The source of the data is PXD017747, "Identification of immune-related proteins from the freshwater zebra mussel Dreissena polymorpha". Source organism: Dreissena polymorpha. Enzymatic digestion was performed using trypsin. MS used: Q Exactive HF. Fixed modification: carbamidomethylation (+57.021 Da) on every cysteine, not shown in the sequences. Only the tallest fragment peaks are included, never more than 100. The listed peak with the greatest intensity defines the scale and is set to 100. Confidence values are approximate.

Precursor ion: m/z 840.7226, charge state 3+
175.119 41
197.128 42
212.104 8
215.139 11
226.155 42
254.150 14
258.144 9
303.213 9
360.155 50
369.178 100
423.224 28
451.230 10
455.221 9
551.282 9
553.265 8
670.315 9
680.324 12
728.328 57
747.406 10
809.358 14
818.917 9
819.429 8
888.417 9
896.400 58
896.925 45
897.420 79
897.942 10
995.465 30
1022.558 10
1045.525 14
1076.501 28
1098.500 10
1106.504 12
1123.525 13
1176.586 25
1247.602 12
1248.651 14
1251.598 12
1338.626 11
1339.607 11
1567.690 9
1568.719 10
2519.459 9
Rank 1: PVGDPFDPKNDSGAQVSEEQFEK - 0.99
Mods: none
Theoretical neutral mass: 2519.1452 Da
Precursor mass error: +0.3 ppm
Explained intensity: 75%
Cleavages seen: 14 of 22
Taxon: Dreissena polymorpha
Residues the ladder does not order: P1-V2, P5-D7, P8-K9, N10-D11, G13-A14, F21-K23
Fragment assignments:
- y(3), 423.22
- y(4), 551.28
- y(5), 680.32
- y(6), 809.36
- y(7), 896.40
- y(8), 995.47
- y(9), 1123.53
- y(11), 1251.60
- y(12), 1338.63
- y(14), 1567.69
- y(16)^2, 896.93
- y(19)^2, 1076.50
- b(2), 197.13
- b(3), 254.15
- b(4), 369.18
- b(7), 728.33
- y(2)-H2O, 258.14
- y(9)-NH3, 1106.50
- y(9)-H2O^2, 553.27
- y(16)-NH3^2, 888.42
- a(3), 226.16
- internal-DPF, 360.16
- internal-DPKN, 455.22
- y(16)^2 iso1, 897.42